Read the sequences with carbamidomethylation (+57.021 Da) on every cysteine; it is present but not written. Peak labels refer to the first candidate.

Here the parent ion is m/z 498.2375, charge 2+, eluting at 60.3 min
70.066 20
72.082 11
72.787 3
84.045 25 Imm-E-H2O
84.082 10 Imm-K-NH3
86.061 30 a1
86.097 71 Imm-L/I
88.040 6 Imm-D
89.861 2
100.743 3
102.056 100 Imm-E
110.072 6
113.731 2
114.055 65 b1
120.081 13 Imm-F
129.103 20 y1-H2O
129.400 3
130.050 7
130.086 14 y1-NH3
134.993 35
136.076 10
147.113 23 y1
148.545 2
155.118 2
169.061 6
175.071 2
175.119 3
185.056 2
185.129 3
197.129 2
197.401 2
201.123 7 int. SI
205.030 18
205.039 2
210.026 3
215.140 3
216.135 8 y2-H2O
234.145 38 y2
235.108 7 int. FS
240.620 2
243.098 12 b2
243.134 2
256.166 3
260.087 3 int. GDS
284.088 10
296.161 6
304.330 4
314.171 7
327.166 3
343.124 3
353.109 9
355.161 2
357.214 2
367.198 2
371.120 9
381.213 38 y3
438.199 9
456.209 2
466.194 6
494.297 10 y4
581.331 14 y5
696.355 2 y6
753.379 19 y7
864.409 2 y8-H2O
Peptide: [Acetyl]-AEGDSIFSK
Confidence: firm, 99%
Formula: C43H66N10O17
Calculated monoisotopic mass: 994.4607 Da
Mass error: -0.3 ppm
Backbone bonds with an ion: 8 of 8
Measured neutral mass: 994.460 Da
Stretches of unproven order: none

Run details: Proteolytic enzyme: trypsin. The mass spectrometer used for acquisition was Q Exactive.